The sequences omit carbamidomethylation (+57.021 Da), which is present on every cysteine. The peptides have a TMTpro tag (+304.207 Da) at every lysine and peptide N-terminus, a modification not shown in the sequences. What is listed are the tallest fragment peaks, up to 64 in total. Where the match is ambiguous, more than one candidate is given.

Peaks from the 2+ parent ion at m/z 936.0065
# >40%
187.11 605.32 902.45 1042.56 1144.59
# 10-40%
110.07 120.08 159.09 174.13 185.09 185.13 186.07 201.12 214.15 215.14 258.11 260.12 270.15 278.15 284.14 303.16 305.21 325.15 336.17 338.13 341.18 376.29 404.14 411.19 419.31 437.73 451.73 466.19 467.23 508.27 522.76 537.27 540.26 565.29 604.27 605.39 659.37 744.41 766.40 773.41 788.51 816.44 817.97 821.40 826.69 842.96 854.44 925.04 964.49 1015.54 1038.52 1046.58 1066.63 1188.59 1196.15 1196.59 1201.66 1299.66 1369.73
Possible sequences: {"NADPAELEQIVLSPA": "75%"}
Peak assignments: y2 187.11 | cleaved tag 305.21 | internal-PAELE 540.26 | b3 605.32 | b5 773.41 | b6 902.45 | b7 1015.54 | b8 1144.59

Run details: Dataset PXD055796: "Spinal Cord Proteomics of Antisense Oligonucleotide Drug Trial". The origin of the sample is Homo sapiens. Sample details: run type: fraction series; material: spinal cord tissue; extract: high-pH reversed-phase peptide fraction; fraction: 55. Protein cleavage by trypsin. Tandem mass spectra were obtained on Orbitrap Astral by means of HCD fragmentation.